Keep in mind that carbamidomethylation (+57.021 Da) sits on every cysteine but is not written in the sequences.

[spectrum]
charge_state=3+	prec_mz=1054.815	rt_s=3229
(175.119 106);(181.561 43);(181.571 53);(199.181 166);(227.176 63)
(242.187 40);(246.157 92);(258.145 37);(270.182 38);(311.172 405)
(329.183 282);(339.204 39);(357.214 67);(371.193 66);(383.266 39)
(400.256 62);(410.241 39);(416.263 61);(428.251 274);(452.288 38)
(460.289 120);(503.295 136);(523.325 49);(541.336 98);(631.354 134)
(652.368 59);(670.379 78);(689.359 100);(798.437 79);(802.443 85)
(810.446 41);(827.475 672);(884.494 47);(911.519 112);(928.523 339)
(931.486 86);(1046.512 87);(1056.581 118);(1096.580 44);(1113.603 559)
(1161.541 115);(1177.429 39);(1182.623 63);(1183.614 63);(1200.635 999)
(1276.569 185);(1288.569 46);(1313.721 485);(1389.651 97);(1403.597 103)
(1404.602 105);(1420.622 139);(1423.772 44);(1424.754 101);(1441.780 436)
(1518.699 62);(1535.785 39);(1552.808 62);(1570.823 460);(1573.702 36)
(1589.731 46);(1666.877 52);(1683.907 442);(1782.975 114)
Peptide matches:
1) LIESETNRDDDDK(ac)AELDDDELNDTLAR | 99%
Modified residues: acetylation on K13
Elemental formula: C127H204N36O58
From protein: Nuclear protein STH1/NPS1 (STH1, P32597)
Position in protein: 961-987
Species: Saccharomyces cerevisiae
Order not shown by the fragments: E3-D11, N22-D23, T24-L25
Fragment assignments: y1 175.119, y2 246.157, y4 460.289, y6 689.359, y7 802.443, y8 931.486, y9 1046.512, y10 1161.541, y11 1276.569, y12 1389.651, y13 1518.699, y14 1589.731, b2 227.176, b11 1288.569, b12 1403.597, b13 1573.702, a2 199.181, b12 M+1 1404.602

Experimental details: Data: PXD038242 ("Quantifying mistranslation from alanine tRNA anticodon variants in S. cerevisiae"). organism=Saccharomyces cerevisiae. Peptides were generated by digestion with trypsin. Instrument: Orbitrap Eclipse; fragmentation: HCD.